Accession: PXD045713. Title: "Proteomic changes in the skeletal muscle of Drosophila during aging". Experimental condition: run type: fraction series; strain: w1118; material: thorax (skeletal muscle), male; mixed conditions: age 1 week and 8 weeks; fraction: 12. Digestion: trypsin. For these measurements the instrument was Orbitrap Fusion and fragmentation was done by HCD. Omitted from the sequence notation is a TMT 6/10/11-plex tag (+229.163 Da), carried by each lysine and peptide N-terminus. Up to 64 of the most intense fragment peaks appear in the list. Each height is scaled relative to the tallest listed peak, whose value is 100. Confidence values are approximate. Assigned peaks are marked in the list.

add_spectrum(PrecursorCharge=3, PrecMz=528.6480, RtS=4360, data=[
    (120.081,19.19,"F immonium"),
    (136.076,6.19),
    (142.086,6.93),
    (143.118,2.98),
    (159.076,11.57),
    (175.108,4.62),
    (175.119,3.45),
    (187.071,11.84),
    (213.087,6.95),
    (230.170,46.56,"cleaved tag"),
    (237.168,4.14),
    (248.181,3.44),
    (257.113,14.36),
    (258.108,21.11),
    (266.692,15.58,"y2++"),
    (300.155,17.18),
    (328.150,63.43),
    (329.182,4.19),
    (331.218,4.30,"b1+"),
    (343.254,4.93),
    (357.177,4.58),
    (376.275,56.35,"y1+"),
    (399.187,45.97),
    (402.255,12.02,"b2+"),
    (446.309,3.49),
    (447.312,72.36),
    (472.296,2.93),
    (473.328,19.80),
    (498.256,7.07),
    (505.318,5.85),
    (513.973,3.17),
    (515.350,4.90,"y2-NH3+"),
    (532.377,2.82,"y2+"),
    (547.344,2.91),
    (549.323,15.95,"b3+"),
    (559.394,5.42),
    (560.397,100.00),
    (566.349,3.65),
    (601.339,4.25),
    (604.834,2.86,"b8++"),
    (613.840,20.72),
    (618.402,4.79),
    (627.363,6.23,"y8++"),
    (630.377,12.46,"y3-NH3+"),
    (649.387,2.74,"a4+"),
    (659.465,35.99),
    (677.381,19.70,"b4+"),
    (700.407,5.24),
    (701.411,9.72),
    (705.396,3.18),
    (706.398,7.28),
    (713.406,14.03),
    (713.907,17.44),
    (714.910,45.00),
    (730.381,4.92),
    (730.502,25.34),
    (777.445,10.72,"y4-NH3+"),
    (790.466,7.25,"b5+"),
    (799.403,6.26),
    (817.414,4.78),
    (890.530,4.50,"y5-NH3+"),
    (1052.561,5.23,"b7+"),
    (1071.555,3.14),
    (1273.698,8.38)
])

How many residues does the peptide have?
9 residues in total.

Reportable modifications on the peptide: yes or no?
No, none.

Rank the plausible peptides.
TAFQLFDRK
Estimated confidence: firm, 99%
Close rivals: n/a

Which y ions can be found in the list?
y1, y2 and y8.